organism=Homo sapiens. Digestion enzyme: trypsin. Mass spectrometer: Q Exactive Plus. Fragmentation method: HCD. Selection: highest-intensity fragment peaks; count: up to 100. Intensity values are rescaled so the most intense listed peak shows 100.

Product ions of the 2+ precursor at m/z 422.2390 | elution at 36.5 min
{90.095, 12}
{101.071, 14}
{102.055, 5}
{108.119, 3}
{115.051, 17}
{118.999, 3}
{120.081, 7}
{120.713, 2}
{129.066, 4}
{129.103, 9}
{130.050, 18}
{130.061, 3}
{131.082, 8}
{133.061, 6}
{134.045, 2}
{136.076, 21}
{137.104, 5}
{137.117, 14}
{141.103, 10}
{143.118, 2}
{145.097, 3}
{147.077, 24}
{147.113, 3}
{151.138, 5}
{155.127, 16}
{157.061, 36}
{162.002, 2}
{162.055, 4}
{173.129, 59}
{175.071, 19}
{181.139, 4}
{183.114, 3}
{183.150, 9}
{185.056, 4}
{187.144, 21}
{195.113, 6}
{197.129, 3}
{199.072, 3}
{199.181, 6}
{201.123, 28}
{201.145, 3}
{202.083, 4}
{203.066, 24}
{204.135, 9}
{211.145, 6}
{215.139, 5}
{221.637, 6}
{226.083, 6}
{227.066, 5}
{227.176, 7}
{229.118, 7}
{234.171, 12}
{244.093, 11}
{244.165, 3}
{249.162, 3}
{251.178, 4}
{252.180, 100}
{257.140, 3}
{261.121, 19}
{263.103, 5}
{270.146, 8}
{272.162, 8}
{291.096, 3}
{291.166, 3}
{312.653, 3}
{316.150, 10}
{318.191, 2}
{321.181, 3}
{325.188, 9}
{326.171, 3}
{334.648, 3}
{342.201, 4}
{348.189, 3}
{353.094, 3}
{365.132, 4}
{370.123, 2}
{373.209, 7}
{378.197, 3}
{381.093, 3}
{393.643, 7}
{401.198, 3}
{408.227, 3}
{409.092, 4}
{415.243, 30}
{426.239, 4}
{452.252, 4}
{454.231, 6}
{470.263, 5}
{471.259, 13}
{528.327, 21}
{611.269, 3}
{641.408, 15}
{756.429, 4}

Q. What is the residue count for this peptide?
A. 7 residues long.

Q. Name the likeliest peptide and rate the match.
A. SDILYPK[Label:13C(6)15N(2)]
Match confidence: 99%
Alternative assignments: none found

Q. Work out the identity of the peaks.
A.
136.08 immonium Y
137.12 y1-H2O+
155.13 y1+
175.07 a2+
185.06 b2-H2O+
203.07 b2+
234.17 y2-H2O+
252.18 y2+
316.15 b3+
342.20 int(DIL)
415.24 y3+
528.33 y4+
641.41 y5+

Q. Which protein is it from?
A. DNA-directed RNA polymerase III subunit RPC5 (POLR3E, Q9NVU0), residues 329 to 335.

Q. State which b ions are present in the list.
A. b2 and b3.

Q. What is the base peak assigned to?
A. m/z 252.180 is due to y2+, that is, the last 2 residues (PK), charge 1+.